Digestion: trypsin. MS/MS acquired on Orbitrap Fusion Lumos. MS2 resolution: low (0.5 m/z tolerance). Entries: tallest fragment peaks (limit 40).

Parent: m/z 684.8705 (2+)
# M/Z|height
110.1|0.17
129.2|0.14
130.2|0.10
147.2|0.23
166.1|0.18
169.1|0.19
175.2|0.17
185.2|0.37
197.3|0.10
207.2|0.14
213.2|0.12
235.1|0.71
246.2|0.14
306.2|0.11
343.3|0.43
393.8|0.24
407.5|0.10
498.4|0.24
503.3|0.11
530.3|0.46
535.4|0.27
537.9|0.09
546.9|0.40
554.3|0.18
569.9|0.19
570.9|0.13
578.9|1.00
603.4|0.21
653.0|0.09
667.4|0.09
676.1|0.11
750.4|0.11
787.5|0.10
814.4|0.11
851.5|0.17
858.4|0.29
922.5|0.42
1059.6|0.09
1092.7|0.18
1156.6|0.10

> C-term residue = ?
It is lysine (K).

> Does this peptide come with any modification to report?
Yes, the peptide bears oxidation on M7.

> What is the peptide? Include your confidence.
1. LVPHATM(+15.99)PYPVK (high)

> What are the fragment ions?
110.1 = H immonium, 129.2 = y1-H2O, 147.2 = y1, 185.2 = a2, 213.2 = b2, 246.2 = y2, 343.3 = y3, 530.3 = y9 2+, 569.9 = y10-H2O 2+, 578.9 = y10 2+, 603.4 = y5, 676.1 = precursor-H2O 2+, 750.4 = y6, 851.5 = y7, 922.5 = y8, 1059.6 = y9, 1156.6 = y10

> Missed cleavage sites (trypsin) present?
Missed cleavages: none.

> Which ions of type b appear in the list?
b2.

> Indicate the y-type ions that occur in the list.
y1, y2, y3, y5, y6, y7, y8, y9 and y10.